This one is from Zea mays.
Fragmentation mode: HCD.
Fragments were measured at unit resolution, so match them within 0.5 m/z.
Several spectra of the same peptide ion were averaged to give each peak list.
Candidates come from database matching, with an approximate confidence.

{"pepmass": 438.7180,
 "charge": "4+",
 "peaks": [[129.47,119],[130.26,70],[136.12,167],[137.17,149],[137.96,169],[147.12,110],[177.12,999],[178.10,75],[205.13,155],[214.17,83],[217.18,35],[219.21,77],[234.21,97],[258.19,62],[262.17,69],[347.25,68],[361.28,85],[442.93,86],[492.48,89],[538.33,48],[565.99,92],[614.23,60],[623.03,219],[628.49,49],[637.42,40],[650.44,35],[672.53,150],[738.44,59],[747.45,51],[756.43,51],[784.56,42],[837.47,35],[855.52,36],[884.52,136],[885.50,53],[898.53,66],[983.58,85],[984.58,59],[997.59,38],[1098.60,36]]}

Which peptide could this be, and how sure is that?
1) GFGFVNFVHREDAEK: 0.99

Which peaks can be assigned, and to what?
147.12	y(1) +K
347.25	y(3) +AE
747.45	y(6) +RED
884.52	y(7) +H
442.93	y(7)++
983.58	y(8) +V
492.48	y(8)++
623.03	y(10)++ +NF
672.53	y(11)++ +V
205.13	b(2) +GF
262.17	b(3) +G
258.19	y(2)-H2O
177.12	a(2)
234.21	a(3)
565.99	y(9)++ or y(14)+++
885.50	y(7) isotope
984.58	y(8) isotope